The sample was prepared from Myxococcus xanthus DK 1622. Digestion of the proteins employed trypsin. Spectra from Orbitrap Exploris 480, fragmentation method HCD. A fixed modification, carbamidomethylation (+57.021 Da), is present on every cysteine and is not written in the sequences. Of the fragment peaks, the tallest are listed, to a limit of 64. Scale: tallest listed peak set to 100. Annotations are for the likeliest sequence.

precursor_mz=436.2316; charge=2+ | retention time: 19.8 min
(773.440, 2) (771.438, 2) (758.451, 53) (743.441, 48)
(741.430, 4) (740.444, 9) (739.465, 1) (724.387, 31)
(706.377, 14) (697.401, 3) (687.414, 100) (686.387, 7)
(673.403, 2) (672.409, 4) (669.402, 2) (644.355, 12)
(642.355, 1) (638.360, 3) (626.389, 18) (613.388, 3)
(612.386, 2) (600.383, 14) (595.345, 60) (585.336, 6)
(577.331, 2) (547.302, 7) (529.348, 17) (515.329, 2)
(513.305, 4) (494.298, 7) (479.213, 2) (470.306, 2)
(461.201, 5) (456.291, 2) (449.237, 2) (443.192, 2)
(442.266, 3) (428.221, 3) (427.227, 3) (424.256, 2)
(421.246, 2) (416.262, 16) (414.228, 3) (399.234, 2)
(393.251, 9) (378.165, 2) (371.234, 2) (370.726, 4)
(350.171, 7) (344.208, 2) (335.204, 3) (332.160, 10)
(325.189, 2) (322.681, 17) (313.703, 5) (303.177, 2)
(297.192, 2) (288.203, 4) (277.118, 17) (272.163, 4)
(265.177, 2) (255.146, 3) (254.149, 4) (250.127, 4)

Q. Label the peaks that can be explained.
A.
393.251: y3
494.298: y4
595.345: y5
724.387: y6
277.118: b2
378.165: b3
479.213: b4
577.331: y5-H2O
706.377: y6-H2O
461.201: b4-H2O
350.171: a3
427.227: parent-H2O++
449.237: internal TTFV

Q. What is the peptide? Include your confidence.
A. FETTFVK
Match confidence: very strong
Likely interfering peptide: IASALQLR, charge 2, m/z 436.27; its peaks: y2 288.203, y3 416.262, y4 529.348, y5 600.383, y6 687.414, y7 758.451